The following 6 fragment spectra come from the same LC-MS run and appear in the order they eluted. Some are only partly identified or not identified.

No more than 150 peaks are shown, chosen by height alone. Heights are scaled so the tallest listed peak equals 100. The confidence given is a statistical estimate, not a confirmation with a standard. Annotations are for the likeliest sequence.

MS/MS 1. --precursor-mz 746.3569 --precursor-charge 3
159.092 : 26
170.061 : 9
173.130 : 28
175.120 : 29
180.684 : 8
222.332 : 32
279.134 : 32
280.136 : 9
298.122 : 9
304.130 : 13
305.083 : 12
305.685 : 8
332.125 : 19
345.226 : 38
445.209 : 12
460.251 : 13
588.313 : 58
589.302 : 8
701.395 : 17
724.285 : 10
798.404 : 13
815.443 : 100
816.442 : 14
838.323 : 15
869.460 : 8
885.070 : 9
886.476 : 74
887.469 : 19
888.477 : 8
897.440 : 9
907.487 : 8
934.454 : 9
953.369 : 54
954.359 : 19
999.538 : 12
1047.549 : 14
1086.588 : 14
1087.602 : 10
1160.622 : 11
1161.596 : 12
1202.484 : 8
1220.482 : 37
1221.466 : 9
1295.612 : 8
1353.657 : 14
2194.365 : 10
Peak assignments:
  175.120 y1+
  345.226 y3+
  460.251 y4+
  588.313 y5+
  701.395 y6+
  815.443 y7+
  886.476 y8+
  1086.588 y10+
  724.285 b7+
  838.323 b8+
  953.369 b9+
  798.404 y7-NH3+
  869.460 y8-NH3+
  1220.482 b12-H2O+
  1221.466 b12-NH3+
  816.442 y7+ isotope
Sequence: DN[+0.9840]GEAHVNDPTSIANIQDAVR
Match probability: 90%
Elemental formula: C91H145N29O37 | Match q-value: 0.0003 | Source protein: Glutamate synthase [NADH] (SMACR_02431, A0A8S8ZNE8) | Residues: 865-885 | Organism: Sordaria macrospora | Measured neutral mass: 2236.049 Da

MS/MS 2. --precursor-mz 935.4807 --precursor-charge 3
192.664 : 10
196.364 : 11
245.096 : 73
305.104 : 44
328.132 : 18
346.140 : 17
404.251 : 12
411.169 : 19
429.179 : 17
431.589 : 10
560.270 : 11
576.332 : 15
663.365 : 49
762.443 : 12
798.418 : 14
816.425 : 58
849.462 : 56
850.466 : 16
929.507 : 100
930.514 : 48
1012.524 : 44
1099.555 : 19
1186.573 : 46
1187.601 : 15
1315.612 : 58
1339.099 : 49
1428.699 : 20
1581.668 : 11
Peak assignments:
  404.251 y4+
  576.332 y6+
  663.365 y7+
  762.443 y8+
  849.462 y9+
  1012.524 y10+
  1099.555 y11+
  1186.573 y12+
  1315.612 y13+
  1428.699 y14+
  816.425 b9+
  929.507 b10+
  798.418 b9-H2O+
  245.096 PM[+15.9949] internal
  328.132 PM[+15.9949]T-H2O internal
  346.140 PM[+15.9949]T internal
  560.270 PM[+15.9949]TTL internal
  850.466 y9+ isotope
  930.514 b10+ isotope
Sequence: APGSFGSVIIPM[+15.9949]TTLESSYSVSTASGIK as its M+1 isotope
Match probability: 90%
Elemental formula: C123H199N29O43S | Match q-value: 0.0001 | Source protein: Presequence protease, mitochondrial (SMACR_03974, A0A8S9A2H5) | Residues: 796-823 | Organism: Sordaria macrospora | Measured neutral mass: 2803.420 Da (M+1 peak)

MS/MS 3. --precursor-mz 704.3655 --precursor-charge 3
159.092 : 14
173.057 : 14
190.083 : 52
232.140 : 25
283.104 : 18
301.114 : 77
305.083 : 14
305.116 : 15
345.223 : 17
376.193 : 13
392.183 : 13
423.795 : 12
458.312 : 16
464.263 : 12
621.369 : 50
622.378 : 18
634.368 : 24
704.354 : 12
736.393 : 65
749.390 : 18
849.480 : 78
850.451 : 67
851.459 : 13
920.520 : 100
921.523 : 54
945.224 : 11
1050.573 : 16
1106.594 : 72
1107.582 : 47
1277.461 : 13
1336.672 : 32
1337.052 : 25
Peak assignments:
  464.263 y4+
  634.368 y6+
  749.390 y7+
  850.451 y8+
  1050.573 y10+
  1107.582 y11+
  376.193 y3-NH3+
  851.459 y8+ isotope
Sequence: ATQGVITFAN[+0.9840]GSITDGLAAFR
Match probability: 80%
Not ruled out: other - 20%
Measured neutral mass: 2110.075 Da

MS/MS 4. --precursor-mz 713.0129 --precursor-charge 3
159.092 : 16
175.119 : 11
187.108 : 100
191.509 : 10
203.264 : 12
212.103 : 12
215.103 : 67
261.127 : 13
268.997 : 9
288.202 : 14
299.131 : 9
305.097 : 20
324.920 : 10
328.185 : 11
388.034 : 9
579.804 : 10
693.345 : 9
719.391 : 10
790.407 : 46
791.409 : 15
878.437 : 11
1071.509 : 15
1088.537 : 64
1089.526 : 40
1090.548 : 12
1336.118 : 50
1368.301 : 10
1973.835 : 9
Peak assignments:
  175.119 y1+
  288.202 y2+
  693.345 y5+
  790.407 y6+
  1088.537 y9+
  215.103 b2+
  328.185 b3+
  1071.509 y9-NH3+
  187.108 a2+
  212.103 PN internal
  261.127 M[+15.9949]L internal
  159.092 Imm-W
  791.409 y6+ isotope
Sequence: DVLASWM[+15.9949]LDPNSPFEELR as its M+2 isotope
Match probability: 90%
Elemental formula: C95H143N23O31S | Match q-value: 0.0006 | Source protein: DEAD/DEAH box helicase (SMACR_01134, A0A8S8ZM46) | Residues: 1039-1056 | Organism: Sordaria macrospora | Measured neutral mass: 2136.017 Da (M+2 peak)

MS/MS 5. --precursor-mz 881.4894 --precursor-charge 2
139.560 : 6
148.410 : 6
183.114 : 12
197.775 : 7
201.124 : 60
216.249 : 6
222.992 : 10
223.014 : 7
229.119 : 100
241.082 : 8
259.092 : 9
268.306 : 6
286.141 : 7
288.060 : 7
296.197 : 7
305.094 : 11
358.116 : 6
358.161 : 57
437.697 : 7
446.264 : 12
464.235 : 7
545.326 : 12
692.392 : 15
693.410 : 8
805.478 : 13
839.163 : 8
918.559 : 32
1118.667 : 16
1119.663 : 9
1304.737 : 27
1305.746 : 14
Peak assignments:
  446.264 y4+
  545.326 y5+
  692.392 y6+
  805.478 y7+
  918.559 y8+
  1118.667 y10+
  1304.737 y12+
  229.119 b2+
  358.161 b3+
  693.410 y13-H2O++
  201.124 a2+
  241.082 EE-H2O internal
  259.092 EE internal
  1119.663 y10+ isotope
  1305.746 y12+ isotope
Sequence: VEEVGETVLLFVDLAK as its M+1 isotope
Match probability: 99%
Elemental formula: C81H133N17O26 | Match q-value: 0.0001 | Source protein: Phosphoribosylformylglycinamidine synthase (SMACR_03769, A0A8S8ZIR4) | Residues: 860-875 | Organism: Sordaria macrospora | Measured neutral mass: 1760.964 Da (M+1 peak)

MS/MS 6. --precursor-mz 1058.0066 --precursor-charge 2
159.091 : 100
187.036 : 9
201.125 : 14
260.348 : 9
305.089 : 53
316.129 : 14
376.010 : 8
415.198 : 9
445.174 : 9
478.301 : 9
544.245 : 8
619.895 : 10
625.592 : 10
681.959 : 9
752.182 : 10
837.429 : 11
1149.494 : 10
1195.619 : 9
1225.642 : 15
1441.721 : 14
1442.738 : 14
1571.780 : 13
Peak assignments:
  478.301 y4+
  837.429 y7+
  1225.642 y10+
  1441.721 y12+
  415.198 b3+
  544.245 b4+
  201.125 a2+
  316.129 WE internal
  445.174 WEE internal
  159.091 Imm-W
Sequence: DIWEESEFQITEELAFK as its M+1 isotope
Match probability: 90%
Elemental formula: C97H140N20O33 | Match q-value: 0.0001 | Source protein: eIF-2-alpha kinase activator GCN1 (SMACR_07644, A0A8S8ZWV6) | Residues: 1140-1156 | Organism: Sordaria macrospora | Measured neutral mass: 2113.999 Da (M+1 peak)

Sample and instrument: Origin (species): Sordaria macrospora. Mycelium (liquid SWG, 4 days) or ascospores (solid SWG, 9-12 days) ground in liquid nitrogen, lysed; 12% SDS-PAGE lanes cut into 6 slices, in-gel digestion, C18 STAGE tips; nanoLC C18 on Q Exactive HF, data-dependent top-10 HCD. Sample conditions: genotype: wild type; medium: SWG medium. Proteolysis: trypsin. Instrument = Q Exactive HF; fragmentation = HCD.